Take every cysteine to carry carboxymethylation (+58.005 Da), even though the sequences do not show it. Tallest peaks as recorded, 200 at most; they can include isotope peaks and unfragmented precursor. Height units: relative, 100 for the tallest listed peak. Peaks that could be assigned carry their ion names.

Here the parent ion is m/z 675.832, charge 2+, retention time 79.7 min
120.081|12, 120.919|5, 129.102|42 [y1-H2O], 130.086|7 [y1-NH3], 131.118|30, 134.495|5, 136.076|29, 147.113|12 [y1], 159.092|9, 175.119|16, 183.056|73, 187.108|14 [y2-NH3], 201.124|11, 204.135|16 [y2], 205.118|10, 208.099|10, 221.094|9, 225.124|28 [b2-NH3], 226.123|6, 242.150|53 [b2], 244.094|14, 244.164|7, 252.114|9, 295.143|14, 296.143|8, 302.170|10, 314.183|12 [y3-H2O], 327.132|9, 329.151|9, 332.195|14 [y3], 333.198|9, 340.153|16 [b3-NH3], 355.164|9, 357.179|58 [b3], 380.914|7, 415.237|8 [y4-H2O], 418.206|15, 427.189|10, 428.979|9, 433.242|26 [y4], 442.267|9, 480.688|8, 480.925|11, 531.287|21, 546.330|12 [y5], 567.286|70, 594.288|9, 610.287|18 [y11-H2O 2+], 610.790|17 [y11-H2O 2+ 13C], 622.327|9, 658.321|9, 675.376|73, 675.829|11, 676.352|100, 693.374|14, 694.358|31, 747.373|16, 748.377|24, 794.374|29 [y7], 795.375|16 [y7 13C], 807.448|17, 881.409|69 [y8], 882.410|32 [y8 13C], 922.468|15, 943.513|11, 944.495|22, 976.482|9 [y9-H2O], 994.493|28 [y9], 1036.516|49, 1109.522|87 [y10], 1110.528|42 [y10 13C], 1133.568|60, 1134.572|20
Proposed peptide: LQDLSSCITQGK (secure, 99%)
Monoisotopic mass: 1349.6497 Da; Explained intensity: 41%; Bonds covered: 9 of 11; Neutral mass: 1349.649 Da

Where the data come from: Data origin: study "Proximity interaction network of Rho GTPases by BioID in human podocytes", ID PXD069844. In terms of species, the sample is from Homo sapiens. Sample conditions: material: immortalized podocytes, streptavidin pulldown; treatment: BioID bait Cdc42; genotype: wild type. The protein sample was treated with trypsin for digestion. Recorded on Orbitrap Fusion.